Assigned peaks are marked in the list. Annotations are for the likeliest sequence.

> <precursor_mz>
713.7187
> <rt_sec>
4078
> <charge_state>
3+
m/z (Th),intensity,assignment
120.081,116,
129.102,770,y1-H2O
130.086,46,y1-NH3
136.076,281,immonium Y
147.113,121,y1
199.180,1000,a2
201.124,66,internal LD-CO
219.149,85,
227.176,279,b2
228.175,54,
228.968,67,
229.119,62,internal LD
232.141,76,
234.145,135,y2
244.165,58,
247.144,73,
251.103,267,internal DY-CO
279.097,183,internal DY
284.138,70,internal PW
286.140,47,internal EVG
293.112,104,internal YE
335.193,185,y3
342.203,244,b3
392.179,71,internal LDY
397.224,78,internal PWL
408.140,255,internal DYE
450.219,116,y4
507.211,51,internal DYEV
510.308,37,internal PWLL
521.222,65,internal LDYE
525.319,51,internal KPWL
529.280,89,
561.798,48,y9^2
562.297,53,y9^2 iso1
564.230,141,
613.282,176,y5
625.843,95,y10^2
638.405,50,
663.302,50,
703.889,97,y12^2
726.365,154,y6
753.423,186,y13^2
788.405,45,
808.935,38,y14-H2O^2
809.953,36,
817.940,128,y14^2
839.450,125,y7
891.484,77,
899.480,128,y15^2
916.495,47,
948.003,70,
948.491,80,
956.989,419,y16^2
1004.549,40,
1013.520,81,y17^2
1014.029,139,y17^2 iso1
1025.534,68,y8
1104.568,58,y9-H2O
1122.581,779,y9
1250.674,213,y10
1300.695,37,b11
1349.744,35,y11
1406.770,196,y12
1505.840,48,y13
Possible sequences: {"LLDYEVGVKPWLLYDTSK": "confident"}
Formula: C102H155N21O29; Monoisotopic mass: 2138.1300 Da; Precursor error: +2.0 ppm; Matched intensity: 86%; Bond coverage: 17 of 17; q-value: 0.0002; Neutral mass: 2138.134 Da; Residues the ladder does not order: none

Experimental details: The sample: organism: Metallosphaera javensis and Candidatus Micrarchaeota ARM-1; material: whole cells; treatment: co-culture with symbiont ARM-1. The proteins underwent trypsin digestion. Mass spectrometer Orbitrap Exploris 480, fragmentation HCD.